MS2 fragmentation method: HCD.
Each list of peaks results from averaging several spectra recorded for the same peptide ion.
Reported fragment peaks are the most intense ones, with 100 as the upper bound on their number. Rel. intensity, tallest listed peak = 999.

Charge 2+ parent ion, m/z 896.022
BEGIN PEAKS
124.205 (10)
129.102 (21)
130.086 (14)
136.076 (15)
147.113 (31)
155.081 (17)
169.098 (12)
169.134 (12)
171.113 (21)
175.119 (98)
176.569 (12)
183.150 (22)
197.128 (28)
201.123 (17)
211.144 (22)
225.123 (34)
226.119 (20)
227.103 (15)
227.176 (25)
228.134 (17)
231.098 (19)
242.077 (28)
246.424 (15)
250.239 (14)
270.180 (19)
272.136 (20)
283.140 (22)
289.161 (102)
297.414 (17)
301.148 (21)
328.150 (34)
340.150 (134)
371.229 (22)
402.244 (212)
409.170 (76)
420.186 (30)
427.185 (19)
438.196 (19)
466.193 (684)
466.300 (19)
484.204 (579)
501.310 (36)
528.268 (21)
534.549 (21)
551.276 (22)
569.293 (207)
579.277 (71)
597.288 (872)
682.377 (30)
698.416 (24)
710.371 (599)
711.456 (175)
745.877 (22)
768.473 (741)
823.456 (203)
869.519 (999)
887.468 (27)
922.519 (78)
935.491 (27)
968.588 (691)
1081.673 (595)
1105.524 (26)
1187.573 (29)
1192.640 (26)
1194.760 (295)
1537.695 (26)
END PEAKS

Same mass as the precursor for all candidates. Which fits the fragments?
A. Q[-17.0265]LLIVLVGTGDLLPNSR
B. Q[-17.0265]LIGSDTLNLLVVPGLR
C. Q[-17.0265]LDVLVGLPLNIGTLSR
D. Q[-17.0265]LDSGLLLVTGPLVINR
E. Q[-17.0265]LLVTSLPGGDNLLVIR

Candidate D: Q[-17.0265]LDSGLLLVTGPLVINR. Looking at matched b and y ions, we get 2 for A, 4 for B, 3 for C, 18 for D and 2 for E.

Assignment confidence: near certain, 99%
Explained peaks: 869.519 [y8], 597.288 [b6], 768.473 [y7], 968.588 [y9], 466.193 [b5-H2O], 710.371 [b7], 1081.673 [y10], 484.204 [b5], 1194.760 [y11], 402.244 [y3], 569.293 [a6], 823.456 [b8], 711.456 [y6], 340.150 [b3], 289.161 [y2], 175.119 [y1], 922.519 [b9], 409.170 [b4-H2O], 579.277 [b6-H2O], 501.310 [y4], 225.123 [b2], 682.377 [a7], 197.128 [a2], 227.176 [int(LL)], 371.229 [int(SGLL)], 211.144 [int(PL)], 183.150 [int(PL-CO)], 171.113 [int(GL)], 272.136 [y2-NH3], 427.185 [b4], 201.123 [int(VT)], 155.081 [int(GP)], 228.134 [int(IN)]